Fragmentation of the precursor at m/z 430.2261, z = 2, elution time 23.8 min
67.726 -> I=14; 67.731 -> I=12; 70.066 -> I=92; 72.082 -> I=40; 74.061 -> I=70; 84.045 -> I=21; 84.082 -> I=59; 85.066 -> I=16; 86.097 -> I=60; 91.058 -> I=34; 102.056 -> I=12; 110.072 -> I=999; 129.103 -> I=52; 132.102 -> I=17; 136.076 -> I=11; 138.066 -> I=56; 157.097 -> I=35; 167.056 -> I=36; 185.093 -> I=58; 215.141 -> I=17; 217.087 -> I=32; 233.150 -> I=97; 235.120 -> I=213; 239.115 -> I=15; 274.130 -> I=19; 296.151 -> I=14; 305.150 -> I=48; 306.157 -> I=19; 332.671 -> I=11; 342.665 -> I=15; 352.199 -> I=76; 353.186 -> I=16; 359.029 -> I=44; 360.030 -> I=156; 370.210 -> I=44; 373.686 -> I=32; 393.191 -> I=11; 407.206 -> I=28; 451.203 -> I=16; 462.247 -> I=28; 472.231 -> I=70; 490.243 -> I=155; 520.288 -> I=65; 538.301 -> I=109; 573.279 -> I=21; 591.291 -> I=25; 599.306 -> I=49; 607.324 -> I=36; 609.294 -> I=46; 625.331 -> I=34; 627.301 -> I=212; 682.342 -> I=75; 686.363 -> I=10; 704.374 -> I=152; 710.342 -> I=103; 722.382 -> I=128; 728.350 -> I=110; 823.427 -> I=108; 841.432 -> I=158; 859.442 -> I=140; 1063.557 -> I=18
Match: HPSPAHTL (very strong, 99%)
Mods: none; Chemical formula: C38H58N12O11; Precursor error: +3.3 ppm; Bond coverage: 6 of 7; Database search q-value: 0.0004; Protein: Protein N-terminal asparagine amidohydrolase (NTAN1, Q96AB6); Neutral mass: 858.438 Da; Residues whose order the peaks leave open: P4-A5
Peaks accounted for:
67.726 -> I=14 <unassigned>; 67.731 -> I=12 <unassigned>; 70.066 -> I=92 <Imm-P>; 72.082 -> I=40 <unassigned>; 74.061 -> I=70 <Imm-T>; 84.045 -> I=21 <unassigned>; 84.082 -> I=59 <unassigned>; 85.066 -> I=16 <unassigned>; 86.097 -> I=60 <Imm-L/I>; 91.058 -> I=34 <unassigned>; 102.056 -> I=12 <unassigned>; 110.072 -> I=999 <Imm-H>; 129.103 -> I=52 <unassigned>; 132.102 -> I=17 <y1>; 136.076 -> I=11 <unassigned>; 138.066 -> I=56 <unassigned>; 157.097 -> I=35 <int. PS-28>; 167.056 -> I=36 <unassigned>; 185.093 -> I=58 <int. PS>; 215.141 -> I=17 <y2-18>; 217.087 -> I=32 <unassigned>; 233.150 -> I=97 <y2>; 235.120 -> I=213 <b2>; 239.115 -> I=15 <int. HT>; 274.130 -> I=19 <unassigned>; 296.151 -> I=14 <unassigned>; 305.150 -> I=48 <b6-18^2>; 306.157 -> I=19 <int. PAH>; 332.671 -> I=11 <unassigned>; 342.665 -> I=15 <unassigned>; 352.199 -> I=76 <y3-18>; 353.186 -> I=16 <unassigned>; 359.029 -> I=44 <unassigned>; 360.030 -> I=156 <unassigned>; 370.210 -> I=44 <y3>; 373.686 -> I=32 <unassigned>; 393.191 -> I=11 <int. SPAH>; 407.206 -> I=28 <int. PAHT>; 451.203 -> I=16 <unassigned>; 462.247 -> I=28 <a5>; 472.231 -> I=70 <b5-18>; 490.243 -> I=155 <b5>; 520.288 -> I=65 <y5-18>; 538.301 -> I=109 <y5>; 573.279 -> I=21 <unassigned>; 591.291 -> I=25 <int. PSPAHT>; 599.306 -> I=49 <a6>; 607.324 -> I=36 <y6-18>; 609.294 -> I=46 <b6-18>; 625.331 -> I=34 <y6>; 627.301 -> I=212 <b6>; 682.342 -> I=75 <unassigned>; 686.363 -> I=10 <unassigned>; 704.374 -> I=152 <y7-18>; 710.342 -> I=103 <b7-18>; 722.382 -> I=128 <y7>; 728.350 -> I=110 <b7>; 823.427 -> I=108 <unassigned>; 841.432 -> I=158 <unassigned>; 859.442 -> I=140 <p>; 1063.557 -> I=18 <unassigned>

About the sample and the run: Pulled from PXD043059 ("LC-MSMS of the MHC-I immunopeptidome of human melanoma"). Derived from Homo sapiens. The study maps the MHC class I immunopeptidome of human melanoma to identify tumor antigens for immunotherapy. HLA class I-bound peptides were immunopurified and sequenced by LC-MS/MS, and the peptides were identified against sample-specific databases built from RNA-sequencing. The deposited runs come from several melanoma samples (cell lines or tumor tissues), each injected once or twice, with no treatment groups. Recorded for this sample: extract: MHC class I immunoprecipitated peptides. Data were acquired on peptides that had not been treated with a protease. Source instrument: orbitrap.